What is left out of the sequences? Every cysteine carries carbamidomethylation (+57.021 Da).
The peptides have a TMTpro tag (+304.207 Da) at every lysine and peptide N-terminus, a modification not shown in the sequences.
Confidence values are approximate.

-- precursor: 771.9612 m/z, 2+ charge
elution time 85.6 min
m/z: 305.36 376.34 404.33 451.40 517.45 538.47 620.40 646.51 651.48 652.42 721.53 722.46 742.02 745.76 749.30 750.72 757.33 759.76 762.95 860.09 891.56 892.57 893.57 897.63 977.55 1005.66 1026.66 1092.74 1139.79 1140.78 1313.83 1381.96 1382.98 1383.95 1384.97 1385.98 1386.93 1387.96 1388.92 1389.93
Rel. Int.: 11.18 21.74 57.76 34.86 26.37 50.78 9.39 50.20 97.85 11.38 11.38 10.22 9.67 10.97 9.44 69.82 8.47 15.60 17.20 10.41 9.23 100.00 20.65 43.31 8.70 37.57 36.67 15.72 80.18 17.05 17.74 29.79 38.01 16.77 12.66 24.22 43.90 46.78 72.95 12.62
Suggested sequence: VLEMDISK, high, 99%
Mods: only the fixed ones
Molecular formula: C56[13C]14H121N11[15N]4O20S
Theoretical neutral mass: 1541.8984 Da
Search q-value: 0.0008
Protein's organism: Homo sapiens
Observed mass: 1541.908 Da
Residues whose order the peaks leave open: M4-D5
Fragment assignments: {"a1": 376.34, "b1": 404.33, "y1": 451.40, "b2": 517.45, "y2": 538.47, "b3": 646.51, "y3": 651.48, "y3 13C": 652.42, "precursor-H2O++": 762.95, "b5": 892.57, "b5 13C": 893.57, "y5": 897.63, "b6": 1005.66, "y6": 1026.66, "b7": 1092.74, "y7": 1139.79, "y7 13C": 1140.78}

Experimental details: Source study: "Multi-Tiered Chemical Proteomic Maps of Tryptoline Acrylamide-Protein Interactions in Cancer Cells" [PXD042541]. Sample: Homo sapiens. Human cancer cells treated with alkynylated stereoprobes; labelled proteins enriched and analysed by multiplexed chemoproteomic LC-MS/MS on Orbitrap Fusion/Eclipse. Enzyme: trypsin. Ion dissociation was performed by CID. Fragment m/z values are accurate only to about 0.5.